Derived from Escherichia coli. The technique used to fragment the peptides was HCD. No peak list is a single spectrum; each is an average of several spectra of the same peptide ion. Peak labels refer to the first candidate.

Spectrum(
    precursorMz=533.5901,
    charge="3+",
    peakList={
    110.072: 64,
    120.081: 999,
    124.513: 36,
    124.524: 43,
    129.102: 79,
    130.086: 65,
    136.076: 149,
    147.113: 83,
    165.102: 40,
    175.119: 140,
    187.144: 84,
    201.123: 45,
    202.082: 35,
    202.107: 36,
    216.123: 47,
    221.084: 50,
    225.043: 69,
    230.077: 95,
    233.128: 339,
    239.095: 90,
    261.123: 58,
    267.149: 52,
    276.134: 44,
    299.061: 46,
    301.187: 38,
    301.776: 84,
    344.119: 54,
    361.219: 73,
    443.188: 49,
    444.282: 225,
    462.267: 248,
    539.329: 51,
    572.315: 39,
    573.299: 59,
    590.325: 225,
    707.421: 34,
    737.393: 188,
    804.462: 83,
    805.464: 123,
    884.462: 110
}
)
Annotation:
175.119: y1+
361.219: y3+
462.267: y4+
590.325: y5+
737.393: y6+
884.462: y7+
230.077: b2+
344.119: b3+
443.188: b4+
572.315: y5-H2O+
573.299: y5-NH3+
202.082: a2+
276.134: internal FQ
120.081: immonium F
Call: NDNVNSAFFQTSVR (99%)
Modified residues: none
Elemental formula: C68H103N21O24
Share of listed intensity explained: 53%
Cleavages seen: 9 of 13
From protein: Protein TraE (traE, P08322)
Position in protein: 121-134
Organism: Escherichia coli